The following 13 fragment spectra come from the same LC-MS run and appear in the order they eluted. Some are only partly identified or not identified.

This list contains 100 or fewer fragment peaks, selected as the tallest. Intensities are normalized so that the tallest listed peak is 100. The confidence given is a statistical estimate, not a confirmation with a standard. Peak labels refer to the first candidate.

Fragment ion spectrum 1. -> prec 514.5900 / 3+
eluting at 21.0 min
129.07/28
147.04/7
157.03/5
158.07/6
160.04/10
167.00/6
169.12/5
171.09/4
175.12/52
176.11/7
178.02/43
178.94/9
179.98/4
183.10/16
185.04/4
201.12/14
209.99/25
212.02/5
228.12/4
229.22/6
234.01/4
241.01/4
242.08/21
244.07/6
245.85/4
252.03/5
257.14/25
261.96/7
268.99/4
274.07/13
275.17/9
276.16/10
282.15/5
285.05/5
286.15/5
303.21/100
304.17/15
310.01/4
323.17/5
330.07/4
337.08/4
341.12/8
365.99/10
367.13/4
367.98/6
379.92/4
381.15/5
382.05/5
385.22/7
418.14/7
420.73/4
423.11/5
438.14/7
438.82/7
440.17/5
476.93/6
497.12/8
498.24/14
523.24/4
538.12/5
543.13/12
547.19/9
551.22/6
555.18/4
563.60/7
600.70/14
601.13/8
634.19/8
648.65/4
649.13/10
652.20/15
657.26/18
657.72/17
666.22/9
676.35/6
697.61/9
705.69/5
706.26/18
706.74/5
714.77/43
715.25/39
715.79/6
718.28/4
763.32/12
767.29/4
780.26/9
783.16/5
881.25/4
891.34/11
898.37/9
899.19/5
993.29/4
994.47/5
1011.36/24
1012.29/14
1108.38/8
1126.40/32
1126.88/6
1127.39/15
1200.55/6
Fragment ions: y1 at 175.12; a2 at 201.12; y4++ at 274.07; y2 at 303.21; y3 at 418.14; b8++ at 498.24; y8++ at 543.13; y4 at 547.19; y9++ at 600.70; y10++ at 657.26; y5 at 676.35; y11++ at 714.77; y6 at 763.32; y7 at 891.34; y9 at 1200.55
Top hit: LDLDH[Carbamidomethyl]KSEEDKR
Assignment confidence: likely
Precursor neutral mass: 1540.748 Da

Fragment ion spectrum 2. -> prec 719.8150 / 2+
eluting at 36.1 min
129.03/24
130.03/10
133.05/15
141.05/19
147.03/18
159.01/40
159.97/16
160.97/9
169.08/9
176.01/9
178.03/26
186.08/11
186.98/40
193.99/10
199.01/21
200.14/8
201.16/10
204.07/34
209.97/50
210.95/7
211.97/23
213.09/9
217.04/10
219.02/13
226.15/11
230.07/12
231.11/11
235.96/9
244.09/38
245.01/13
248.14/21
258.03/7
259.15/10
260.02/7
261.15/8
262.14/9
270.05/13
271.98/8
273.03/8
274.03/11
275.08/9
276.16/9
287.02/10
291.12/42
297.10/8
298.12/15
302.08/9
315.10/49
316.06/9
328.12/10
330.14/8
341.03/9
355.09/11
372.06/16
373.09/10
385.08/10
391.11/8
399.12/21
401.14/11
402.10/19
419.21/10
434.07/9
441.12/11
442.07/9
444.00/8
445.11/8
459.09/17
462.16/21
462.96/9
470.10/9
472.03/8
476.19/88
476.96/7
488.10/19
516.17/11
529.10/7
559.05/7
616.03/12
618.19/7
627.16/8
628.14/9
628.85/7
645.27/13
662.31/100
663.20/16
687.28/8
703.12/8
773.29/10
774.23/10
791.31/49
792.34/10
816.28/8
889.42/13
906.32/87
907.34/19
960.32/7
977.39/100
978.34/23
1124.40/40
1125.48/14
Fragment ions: y1-H2O at 129.03; y1 at 147.03; b2-H2O at 169.08; y2-H2O at 186.08; b2 at 186.98; y2 at 204.07; y3-H2O at 273.03; a3 at 287.02; y3 at 291.12; b3-H2O at 297.10; b3-NH3 at 298.12; b3 at 315.10; y4-H2O at 401.14; y4-NH3 at 402.10; y4 at 419.21; a4 at 434.07; b4-H2O at 444.00; b4-NH3 at 445.11; b4 at 462.16; y5 at 476.19; b5-NH3 at 516.17; y6-NH3 at 645.27; y6 at 662.31; y6 iso1 at 663.20; y7-H2O at 773.29; y7 at 791.31; y7 iso1 at 792.34; y8 at 906.32; y8 iso1 at 907.34; y9-NH3 at 960.32; y9 at 977.39; y9 iso1 at 978.34; y10 at 1124.40; y10 iso1 at 1125.48
Top hit: ADQFAN[Deamidated]EWGQSGK
Assignment confidence: probable
Theoretical neutral mass: 1437.6161 Da
Bonds covered: 11 of 12
Precursor neutral mass: 1437.615 Da

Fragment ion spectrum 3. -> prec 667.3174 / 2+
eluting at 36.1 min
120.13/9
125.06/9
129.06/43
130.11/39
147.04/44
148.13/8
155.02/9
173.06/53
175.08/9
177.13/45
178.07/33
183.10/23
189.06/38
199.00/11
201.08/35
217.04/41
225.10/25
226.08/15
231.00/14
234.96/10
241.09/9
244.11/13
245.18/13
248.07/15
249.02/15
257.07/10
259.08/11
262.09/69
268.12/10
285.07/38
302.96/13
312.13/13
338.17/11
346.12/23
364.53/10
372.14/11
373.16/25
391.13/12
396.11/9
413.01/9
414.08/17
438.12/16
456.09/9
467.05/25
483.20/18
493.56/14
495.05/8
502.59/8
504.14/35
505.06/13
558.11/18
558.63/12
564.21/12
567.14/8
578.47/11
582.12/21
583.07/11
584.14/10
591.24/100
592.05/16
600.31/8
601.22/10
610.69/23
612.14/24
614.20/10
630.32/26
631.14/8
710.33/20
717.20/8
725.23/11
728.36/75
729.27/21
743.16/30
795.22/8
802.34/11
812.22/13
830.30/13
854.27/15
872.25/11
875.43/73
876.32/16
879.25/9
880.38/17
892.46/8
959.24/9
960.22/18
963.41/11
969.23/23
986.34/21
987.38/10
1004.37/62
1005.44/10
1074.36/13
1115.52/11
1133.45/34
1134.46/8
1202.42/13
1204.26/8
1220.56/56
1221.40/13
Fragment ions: immonium F at 120.13; y1-H2O at 129.06; y1 at 147.04; a2 at 173.06; b2-H2O at 183.10; b2 at 201.08; y2-H2O at 244.11; y2 at 262.09; b3-H2O at 312.13; y3-H2O at 373.16; y3 at 391.13; y8++ at 502.59; y4 at 504.14; y4 iso1 at 505.06; y5 at 591.24; y5 iso1 at 592.05; b6-H2O at 725.23; y6 at 728.36; y6 iso1 at 729.27; b6 at 743.16; b7-H2O at 812.22; b7 at 830.30; y7 at 875.43; y7 iso1 at 876.32; y8 at 1004.37; y8 iso1 at 1005.44; y9 at 1133.45; y9 iso1 at 1134.46; y10 at 1220.56; y10 iso1 at 1221.40
Top hit: LSQ[Deamidated]EFHSLEDK
Assignment confidence: confident
Theoretical neutral mass: 1332.6198 Da
Bonds covered: 10 of 10
Precursor neutral mass: 1332.620 Da

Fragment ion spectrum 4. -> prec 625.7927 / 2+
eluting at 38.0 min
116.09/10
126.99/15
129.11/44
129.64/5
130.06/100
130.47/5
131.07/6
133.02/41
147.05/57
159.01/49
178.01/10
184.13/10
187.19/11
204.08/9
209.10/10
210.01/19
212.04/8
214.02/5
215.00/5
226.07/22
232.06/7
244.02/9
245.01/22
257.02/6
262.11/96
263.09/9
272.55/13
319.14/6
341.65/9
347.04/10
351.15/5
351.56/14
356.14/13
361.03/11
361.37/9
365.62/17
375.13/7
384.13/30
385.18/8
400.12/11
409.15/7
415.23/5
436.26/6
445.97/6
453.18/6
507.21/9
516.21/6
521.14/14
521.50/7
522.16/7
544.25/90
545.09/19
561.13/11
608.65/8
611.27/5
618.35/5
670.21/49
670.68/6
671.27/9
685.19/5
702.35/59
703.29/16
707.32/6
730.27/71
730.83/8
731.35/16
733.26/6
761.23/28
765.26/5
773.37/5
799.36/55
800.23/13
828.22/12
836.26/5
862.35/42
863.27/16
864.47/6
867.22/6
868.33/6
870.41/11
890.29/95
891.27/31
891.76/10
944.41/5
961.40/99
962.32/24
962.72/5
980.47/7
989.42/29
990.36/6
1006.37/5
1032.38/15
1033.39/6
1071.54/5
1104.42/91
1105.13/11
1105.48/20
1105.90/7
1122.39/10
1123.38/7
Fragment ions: y1-H2O at 129.11; y1-NH3 at 130.06; y1 at 147.05; immonium W at 159.01; b1 at 214.02; y2 at 262.11; b4++ at 272.55; a3 at 356.14; y3 at 361.03; b5++ at 365.62; b3 at 384.13; b3 iso1 at 385.18; a4 at 516.21; y4 at 521.14; b4 at 544.25; b4 iso1 at 545.09; y5 at 707.32; b5 at 730.27; y6 at 867.22; b6 at 890.29; b6 iso1 at 891.27; y7 at 980.47; b7 at 989.42; b7 iso1 at 990.36; b8 at 1104.42
Top hit: [Carbamidomethyl]-RGIC[Carbamidomethyl]WC[Carbamidomethyl]VDK
Assignment confidence: likely
Precursor neutral mass: 1249.571 Da

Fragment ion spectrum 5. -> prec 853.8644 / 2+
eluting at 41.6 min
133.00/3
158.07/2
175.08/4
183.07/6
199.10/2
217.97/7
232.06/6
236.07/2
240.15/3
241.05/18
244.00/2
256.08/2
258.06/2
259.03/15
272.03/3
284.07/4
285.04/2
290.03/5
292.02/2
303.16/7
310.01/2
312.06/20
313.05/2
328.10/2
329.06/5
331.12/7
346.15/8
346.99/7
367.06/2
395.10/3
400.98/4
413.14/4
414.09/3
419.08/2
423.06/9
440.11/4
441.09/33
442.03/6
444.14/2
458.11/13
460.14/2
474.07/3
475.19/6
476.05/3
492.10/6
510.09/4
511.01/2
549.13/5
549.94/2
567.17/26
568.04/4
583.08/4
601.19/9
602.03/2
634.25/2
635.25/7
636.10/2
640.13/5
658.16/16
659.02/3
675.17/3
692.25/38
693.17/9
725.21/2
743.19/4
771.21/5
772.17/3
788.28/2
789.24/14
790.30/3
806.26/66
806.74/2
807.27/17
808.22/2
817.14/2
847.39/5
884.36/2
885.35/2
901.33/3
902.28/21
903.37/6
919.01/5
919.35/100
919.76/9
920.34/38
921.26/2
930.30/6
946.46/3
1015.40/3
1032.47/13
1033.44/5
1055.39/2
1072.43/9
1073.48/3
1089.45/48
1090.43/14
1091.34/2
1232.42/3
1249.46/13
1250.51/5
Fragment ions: y1 at 175.08; b2-NH3 at 183.07; y2 at 232.06; b3-NH3 at 312.06; y3-H2O at 328.10; y3 at 346.15; b4-H2O at 440.11; b4-NH3 at 441.09; b4-NH3 iso1 at 442.03; b4 at 458.11; y4 at 475.19; y4 iso1 at 476.05; b5-NH3 at 601.19; b5-NH3 iso1 at 602.03; y5 at 635.25; y5 iso1 at 636.10; b6-NH3 at 658.16; b6-NH3 iso1 at 659.02; y6 at 692.25; y6 iso1 at 693.17; b7-NH3 at 771.21; b7-NH3 iso1 at 772.17; y7-NH3 at 789.24; y7-NH3 iso1 at 790.30; y7 at 806.26; b8-NH3 at 884.36; y8-NH3 at 902.28; y8-NH3 iso1 at 903.37; y8 at 919.35; y9 at 1032.47; y9 iso1 at 1033.44; b10-NH3 at 1055.39; b10 at 1072.43; b10 iso1 at 1073.48; y10 at 1089.45; y10 iso1 at 1090.43; y11 at 1249.46; y11 iso1 at 1250.51
Top hit: QAEEC[Carbamidomethyl]GILNGC[Carbamidomethyl]ENGR
Assignment confidence: probable
Theoretical neutral mass: 1705.7148 Da
Bonds covered: 11 of 14
Precursor neutral mass: 1705.714 Da

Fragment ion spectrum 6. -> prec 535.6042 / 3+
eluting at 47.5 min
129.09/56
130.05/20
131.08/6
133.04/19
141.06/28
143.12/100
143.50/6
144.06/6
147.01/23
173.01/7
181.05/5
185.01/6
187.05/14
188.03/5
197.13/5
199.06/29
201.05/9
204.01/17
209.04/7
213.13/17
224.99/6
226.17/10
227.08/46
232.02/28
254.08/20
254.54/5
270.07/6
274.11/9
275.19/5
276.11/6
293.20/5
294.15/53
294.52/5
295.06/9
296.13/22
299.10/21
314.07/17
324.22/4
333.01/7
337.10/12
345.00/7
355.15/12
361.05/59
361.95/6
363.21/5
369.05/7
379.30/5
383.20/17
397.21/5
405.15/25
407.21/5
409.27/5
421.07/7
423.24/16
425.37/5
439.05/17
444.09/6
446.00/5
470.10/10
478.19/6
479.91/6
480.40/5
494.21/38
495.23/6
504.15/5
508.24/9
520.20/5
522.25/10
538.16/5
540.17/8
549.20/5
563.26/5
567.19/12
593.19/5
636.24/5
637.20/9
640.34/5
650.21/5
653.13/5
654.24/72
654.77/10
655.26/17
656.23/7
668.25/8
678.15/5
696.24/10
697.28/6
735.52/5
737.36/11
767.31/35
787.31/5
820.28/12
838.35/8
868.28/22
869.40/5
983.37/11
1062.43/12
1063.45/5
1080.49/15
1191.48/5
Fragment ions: y1-H2O at 129.09; a1 at 143.12; y1 at 147.01; b3++ at 199.06; y2-H2O at 276.11; y2 at 294.15; b2 at 299.10; y3-H2O at 405.15; y3 at 423.24; y4 at 494.21; y4 iso1 at 495.23; b4-NH3 at 508.24; y5-H2O at 636.24; y5-NH3 at 637.20; y5 at 654.24; b6 at 737.36; y6 at 767.31; b7 at 838.35; y7 at 868.28; y7 iso1 at 869.40; y8 at 983.37; y9-H2O at 1062.43; y9 at 1080.49; y10-H2O at 1191.48
Top hit: [Carbamidomethyl]-LKPEPDTLC[Carbamidomethyl]AEFK
Assignment confidence: likely
Other candidates: LK[Carbamidomethyl]PEPDTLC[Carbamidomethyl]AEFK (unlikely)
Precursor neutral mass: 1603.791 Da

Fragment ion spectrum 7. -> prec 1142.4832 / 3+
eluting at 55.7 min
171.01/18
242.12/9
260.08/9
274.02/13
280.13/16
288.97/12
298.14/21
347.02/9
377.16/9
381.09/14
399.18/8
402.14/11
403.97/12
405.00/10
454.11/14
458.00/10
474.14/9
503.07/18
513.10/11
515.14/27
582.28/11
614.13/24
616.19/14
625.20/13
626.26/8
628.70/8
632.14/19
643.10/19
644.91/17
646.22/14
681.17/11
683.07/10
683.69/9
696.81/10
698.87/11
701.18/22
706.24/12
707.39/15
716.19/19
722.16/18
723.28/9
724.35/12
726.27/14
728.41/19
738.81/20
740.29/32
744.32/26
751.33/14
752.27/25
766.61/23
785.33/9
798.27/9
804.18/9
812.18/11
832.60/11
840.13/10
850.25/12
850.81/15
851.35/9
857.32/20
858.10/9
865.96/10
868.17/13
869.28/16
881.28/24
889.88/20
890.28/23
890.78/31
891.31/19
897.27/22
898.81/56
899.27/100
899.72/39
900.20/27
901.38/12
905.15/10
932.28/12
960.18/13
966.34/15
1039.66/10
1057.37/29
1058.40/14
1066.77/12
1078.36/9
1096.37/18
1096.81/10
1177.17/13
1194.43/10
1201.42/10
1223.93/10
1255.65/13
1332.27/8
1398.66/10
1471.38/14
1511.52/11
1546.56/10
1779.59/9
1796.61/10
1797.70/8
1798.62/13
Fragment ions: b2 at 242.12; b3 at 402.14; b4-NH3 at 513.10; y7-H2O at 625.20; y12++ at 628.70; y7 at 643.10; y8-H2O at 722.16; y8-H2O iso1 at 723.28; b6-H2O at 726.27; y8 at 740.29; b6 at 744.32; y16++ at 850.25; b7 at 857.32; y17++ at 899.27; y11-H2O at 1078.36; y11 at 1096.37; b13-NH3 or b26++ at 1511.52; y17 at 1796.61; y17 iso1 at 1797.70
Top hit: IQC[Carbamidomethyl]QDVLEC[Carbamidomethyl]ADPVTPPGEC[Carbamidomethyl]C[Carbamidomethyl]PVC[Carbamidomethyl]PHTTGGGN
Assignment confidence: probable
Theoretical neutral mass: 3424.4251 Da
Bonds covered: 10 of 30
Precursor neutral mass: 3424.428 Da

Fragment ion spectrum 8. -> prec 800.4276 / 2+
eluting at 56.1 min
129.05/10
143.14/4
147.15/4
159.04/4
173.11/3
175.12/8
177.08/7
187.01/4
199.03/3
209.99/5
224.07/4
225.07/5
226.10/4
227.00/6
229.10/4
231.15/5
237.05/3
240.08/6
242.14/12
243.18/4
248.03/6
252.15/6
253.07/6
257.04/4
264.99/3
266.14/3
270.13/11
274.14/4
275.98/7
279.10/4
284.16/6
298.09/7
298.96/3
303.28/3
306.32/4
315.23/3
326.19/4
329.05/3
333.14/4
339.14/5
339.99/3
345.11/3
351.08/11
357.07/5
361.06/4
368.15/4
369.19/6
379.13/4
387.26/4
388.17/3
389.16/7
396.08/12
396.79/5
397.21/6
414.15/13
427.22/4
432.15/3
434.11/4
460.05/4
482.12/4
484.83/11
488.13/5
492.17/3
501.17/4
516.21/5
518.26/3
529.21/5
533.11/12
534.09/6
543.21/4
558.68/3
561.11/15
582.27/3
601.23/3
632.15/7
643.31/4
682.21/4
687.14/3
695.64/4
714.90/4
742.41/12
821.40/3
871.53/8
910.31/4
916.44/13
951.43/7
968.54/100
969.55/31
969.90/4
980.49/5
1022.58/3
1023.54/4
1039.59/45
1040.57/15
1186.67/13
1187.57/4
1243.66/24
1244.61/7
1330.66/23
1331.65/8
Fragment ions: b1 at 173.11; y1 at 175.12; a2 at 242.14; b2-H2O at 252.15; b2 at 270.13; y2 at 274.14; a3 at 329.05; b3-H2O at 339.14; b3 at 357.07; y3-H2O at 369.19; y3 at 387.26; b4-H2O at 396.08; b4 at 414.15; y8++ at 484.83; a5 at 533.11; b5-H2O at 543.21; b5 at 561.11; b6 at 632.15; y5 at 643.31; y6 at 742.41; y7 at 871.53; y8 at 968.54; y8 iso1 at 969.55; y9-NH3 at 1022.58; y9 at 1039.59; y9 iso1 at 1040.57; y10 at 1186.67; y10 iso1 at 1187.57; y11 at 1243.66; y11 iso1 at 1244.61; y12 at 1330.66; y12 iso1 at 1331.65
Top hit: [Carbamidomethyl]-DPSGFAPEVQKIVR
Assignment confidence: likely
Other candidates: D[Carbamidomethyl]PSGFAPEVQKIVR (unlikely)
Precursor neutral mass: 1598.841 Da

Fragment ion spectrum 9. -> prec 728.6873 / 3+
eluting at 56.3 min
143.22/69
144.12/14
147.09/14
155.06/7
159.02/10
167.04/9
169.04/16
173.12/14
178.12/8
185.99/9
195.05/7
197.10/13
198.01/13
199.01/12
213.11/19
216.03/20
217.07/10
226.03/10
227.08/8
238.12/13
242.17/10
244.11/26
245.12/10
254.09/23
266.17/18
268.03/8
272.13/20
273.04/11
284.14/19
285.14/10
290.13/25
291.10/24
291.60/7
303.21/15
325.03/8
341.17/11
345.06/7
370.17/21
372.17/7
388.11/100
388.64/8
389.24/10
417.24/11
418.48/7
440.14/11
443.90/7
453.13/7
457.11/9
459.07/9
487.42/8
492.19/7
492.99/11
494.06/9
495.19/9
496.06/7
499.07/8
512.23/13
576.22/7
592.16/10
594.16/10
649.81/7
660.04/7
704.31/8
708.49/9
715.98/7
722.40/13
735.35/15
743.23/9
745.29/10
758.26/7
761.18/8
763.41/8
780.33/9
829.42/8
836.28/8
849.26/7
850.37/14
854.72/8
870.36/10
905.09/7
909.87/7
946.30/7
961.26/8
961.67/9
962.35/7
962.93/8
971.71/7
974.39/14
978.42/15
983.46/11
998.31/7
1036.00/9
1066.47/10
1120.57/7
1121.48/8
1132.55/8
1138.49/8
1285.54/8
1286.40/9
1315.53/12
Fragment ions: no ion series assigned
Top hit: unidentified
Precursor neutral mass: 2183.040 Da

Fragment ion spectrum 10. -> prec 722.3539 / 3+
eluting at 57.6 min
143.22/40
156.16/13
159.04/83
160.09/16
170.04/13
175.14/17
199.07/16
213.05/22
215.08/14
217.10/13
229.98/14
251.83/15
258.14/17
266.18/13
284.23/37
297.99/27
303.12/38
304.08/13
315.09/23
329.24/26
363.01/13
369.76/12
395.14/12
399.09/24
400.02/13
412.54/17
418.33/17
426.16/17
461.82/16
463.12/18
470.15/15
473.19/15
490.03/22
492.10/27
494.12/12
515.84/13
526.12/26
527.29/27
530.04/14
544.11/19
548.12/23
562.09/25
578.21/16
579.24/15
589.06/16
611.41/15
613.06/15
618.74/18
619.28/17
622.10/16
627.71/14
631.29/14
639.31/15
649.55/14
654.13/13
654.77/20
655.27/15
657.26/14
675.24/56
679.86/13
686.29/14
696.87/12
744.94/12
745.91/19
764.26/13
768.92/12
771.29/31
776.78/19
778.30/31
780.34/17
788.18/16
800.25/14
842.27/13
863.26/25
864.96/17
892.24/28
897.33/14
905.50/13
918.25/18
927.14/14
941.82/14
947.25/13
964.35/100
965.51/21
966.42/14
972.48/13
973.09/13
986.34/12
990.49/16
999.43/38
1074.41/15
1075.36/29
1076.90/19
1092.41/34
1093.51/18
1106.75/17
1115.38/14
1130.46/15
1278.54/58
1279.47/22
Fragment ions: y1 at 175.14; y3 at 363.01; y4-H2O at 473.19; y5 at 548.12; b6 at 562.09; b7-H2O at 657.26; b7 at 675.24; y13++ at 745.91; y7 at 778.30; y9 at 964.35; y9 iso1 at 965.51; y10 at 1092.41; y10 iso1 at 1093.51; y11 at 1278.54; y11 iso1 at 1279.47
Top hit: [Carbamidomethyl]-TSTASGLLVWQGEETGQSTR
Assignment confidence: likely
Precursor neutral mass: 2164.040 Da

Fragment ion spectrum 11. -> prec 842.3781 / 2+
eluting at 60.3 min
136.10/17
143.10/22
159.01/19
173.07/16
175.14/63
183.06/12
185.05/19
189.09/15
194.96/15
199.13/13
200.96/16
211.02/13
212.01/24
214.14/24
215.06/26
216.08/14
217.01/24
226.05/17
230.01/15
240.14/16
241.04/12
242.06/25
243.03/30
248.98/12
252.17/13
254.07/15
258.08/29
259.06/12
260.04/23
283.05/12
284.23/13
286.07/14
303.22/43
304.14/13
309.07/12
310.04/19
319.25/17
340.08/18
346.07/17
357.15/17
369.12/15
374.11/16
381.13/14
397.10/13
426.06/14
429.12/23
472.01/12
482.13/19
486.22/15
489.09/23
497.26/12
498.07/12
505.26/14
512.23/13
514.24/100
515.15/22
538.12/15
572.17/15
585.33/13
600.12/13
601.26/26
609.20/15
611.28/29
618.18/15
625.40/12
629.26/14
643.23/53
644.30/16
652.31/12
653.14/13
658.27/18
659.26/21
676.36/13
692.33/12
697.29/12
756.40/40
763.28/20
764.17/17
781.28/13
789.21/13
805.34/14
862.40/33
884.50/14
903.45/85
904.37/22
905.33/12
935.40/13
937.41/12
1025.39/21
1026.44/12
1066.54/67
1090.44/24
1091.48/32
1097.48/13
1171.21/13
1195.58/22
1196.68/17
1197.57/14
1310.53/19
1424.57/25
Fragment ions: immonium Y at 136.10; y1 at 175.14; b2-H2O at 242.06; b2 at 260.04; y2-H2O at 286.07; y2 at 304.14; a3 at 346.07; b3-NH3 at 357.15; b3 at 374.11; b4-NH3 at 472.01; b4 at 489.09; y4-NH3 at 497.26; y4 at 514.24; y4 iso1 at 515.15; b5-H2O at 600.12; b5 at 618.18; y5 at 643.23; y5 iso1 at 644.30; y6 at 756.40; b6-H2O at 763.28; b6 at 781.28; y7 at 903.45; y7 iso1 at 904.37; y8 at 1066.54; y9 at 1195.58; y9 iso1 at 1196.68; y10 at 1310.53; y11 at 1424.57
Top hit: [Carbamidomethyl]-SDNDEYFIEPLER
Assignment confidence: possible
Other candidates: SD[Carbamidomethyl]NDEYFIEPLER (unlikely)
Precursor neutral mass: 1682.742 Da

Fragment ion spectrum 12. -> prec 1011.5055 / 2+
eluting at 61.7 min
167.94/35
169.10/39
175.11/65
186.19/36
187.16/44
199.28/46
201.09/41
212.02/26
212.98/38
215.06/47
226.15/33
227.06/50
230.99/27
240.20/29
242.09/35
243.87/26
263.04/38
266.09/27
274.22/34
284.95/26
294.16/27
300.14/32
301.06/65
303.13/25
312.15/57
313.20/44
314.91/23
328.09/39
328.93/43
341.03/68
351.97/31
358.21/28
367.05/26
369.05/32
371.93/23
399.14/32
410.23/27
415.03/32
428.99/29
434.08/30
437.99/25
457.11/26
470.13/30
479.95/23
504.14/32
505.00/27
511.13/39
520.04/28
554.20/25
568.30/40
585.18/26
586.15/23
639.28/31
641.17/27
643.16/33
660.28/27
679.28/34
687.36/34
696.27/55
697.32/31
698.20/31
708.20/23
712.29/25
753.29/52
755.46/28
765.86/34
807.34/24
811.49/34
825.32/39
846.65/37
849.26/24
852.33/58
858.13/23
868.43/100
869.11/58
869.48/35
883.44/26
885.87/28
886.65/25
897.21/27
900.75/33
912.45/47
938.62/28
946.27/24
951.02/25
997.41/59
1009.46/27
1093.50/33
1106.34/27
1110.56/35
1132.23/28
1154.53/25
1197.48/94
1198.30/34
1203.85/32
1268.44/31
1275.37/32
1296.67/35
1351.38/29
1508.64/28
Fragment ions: a2 at 187.16; b2 at 215.06; a3 at 300.14; y3 at 301.06; b3 at 328.09; b4 at 457.11; y6 at 585.18; b7-H2O at 708.20; b8-H2O at 807.34; y8 at 811.49; b8 at 825.32; y9 at 868.43; b9 at 912.45; y10 at 997.41; y11 at 1110.56; b11 at 1154.53; y12 at 1197.48; y12 iso1 at 1198.30; y13 at 1296.67; y15 at 1508.64
Top hit: VDIEGPDVSLEGPEGNLKGP
Assignment confidence: confident
Theoretical neutral mass: 2020.9953 Da
Bonds covered: 12 of 19
Precursor neutral mass: 2020.996 Da

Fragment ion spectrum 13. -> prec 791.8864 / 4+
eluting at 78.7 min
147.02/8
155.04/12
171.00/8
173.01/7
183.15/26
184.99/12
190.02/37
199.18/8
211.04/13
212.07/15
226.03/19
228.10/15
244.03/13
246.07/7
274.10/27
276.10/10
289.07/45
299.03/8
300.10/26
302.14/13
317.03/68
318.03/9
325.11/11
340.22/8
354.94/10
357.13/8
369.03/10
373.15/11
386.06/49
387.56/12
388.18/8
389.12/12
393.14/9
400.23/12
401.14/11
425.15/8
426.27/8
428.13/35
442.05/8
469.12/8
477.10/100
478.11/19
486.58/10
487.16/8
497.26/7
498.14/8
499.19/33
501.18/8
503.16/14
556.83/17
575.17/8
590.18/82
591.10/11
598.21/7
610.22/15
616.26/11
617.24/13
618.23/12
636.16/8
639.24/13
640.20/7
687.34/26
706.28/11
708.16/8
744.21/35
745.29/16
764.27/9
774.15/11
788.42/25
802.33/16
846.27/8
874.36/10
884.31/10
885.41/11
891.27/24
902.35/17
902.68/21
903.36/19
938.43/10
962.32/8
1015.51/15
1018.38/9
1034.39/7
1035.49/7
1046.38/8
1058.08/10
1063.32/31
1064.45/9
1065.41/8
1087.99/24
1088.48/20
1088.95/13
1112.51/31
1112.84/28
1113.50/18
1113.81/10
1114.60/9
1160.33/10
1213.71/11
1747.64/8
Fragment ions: y1 at 147.02; a1 at 190.02; y2 at 276.10; a2 at 289.07; b2-H2O at 299.03; b2 at 317.03; y3 at 389.12; b3 at 477.10; b3 iso1 at 478.11; y4 at 503.16; y10++ at 556.83; b4 at 590.18; b4 iso1 at 591.10; y5-H2O at 598.21; y5 at 616.26; y6 or b5 at 687.34; b6 at 744.21; b6 iso1 at 745.29; y7 at 788.42; y15++ at 874.36; y8-NH3 at 885.41; b7 at 891.27; y8 at 902.68; y16++ at 938.43; y9 at 1015.51; y19++ at 1087.99; y10 at 1112.51; y11 at 1213.71; y15 at 1747.64
Top hit: [Carbamidomethyl]-C[Carbamidomethyl]VC[Carbamidomethyl]LPGFVPSDKPNYC[Carbamidomethyl]TPLNTALNLEK
Assignment confidence: likely
Precursor neutral mass: 3163.516 Da

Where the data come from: The protease here was trypsin. MS2 fragmentation method: HCD. Fragments were measured at unit resolution, so match them within 0.5 m/z.